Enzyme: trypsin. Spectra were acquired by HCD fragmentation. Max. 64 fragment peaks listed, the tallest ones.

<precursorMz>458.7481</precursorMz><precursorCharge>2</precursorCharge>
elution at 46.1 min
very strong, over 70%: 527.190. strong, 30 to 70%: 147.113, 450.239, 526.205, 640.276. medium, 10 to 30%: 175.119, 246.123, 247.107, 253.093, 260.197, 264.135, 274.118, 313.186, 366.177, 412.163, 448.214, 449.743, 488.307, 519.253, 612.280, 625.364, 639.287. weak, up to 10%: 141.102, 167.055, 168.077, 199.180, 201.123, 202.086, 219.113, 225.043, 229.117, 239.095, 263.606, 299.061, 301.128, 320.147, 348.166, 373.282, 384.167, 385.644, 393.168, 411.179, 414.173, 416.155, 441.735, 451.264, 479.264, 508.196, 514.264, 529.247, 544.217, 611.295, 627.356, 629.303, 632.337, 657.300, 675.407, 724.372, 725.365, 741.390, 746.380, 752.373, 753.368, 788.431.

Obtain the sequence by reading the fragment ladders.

Charge 2+ and m/z 458.7481 put the neutral mass of the precursor at 915.482 Da.

y series, read from the C-terminus, beginning at water plus a proton (19.018):
y1 147.113: +128.095 = K
y2 260.197: +113.084 = L/I
y3 373.282: +113.085 = L/I
y4 488.307: +115.025 = D
y5 625.364: +137.057 = H
y6 788.431: +163.067 = Y
From the last y ion up to MH+: 128.06 = Q

b ions: N-terminus first, starting mass one proton (1.007):
b 544.217: +543.210 = a stretch of undetermined residues
b 657.300: +113.083 = L/I
Last b ion to whole peptide (MH+, less water): 241.18 = a gap consistent with K + L/I

The spectrum matches QYHDLIK, whose calculated mass is 915.481 Da. Note that the steps do not separate L from I.

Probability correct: 0.99
Annotation: 147.11 is y1; 201.12 is internal DL-28; 229.12 is internal DL; 253.09 is internal HD; 260.20 is y2; 263.61 is b4-18(2+); 264.14 is a2; 274.12 is b2-18; 301.13 is internal YH; 313.19 is y5(2+); 320.15 is b5-18(2+); 366.18 is internal HDL; 373.28 is y3; 411.18 is b3-18; 412.16 is b3-17; 416.16 is internal YHD; 449.74 is precursor-18(2+); 450.24 is precursor-17(2+); 479.26 is internal HDLI; 488.31 is y4; 526.21 is b4-18; 527.19 is b4-17; 544.22 is b4; 625.36 is y5; 629.30 is a5; 639.29 is b5-18; 640.28 is b5-17; 657.30 is b5; 752.37 is b6-18; 753.37 is b6-17; 788.43 is y6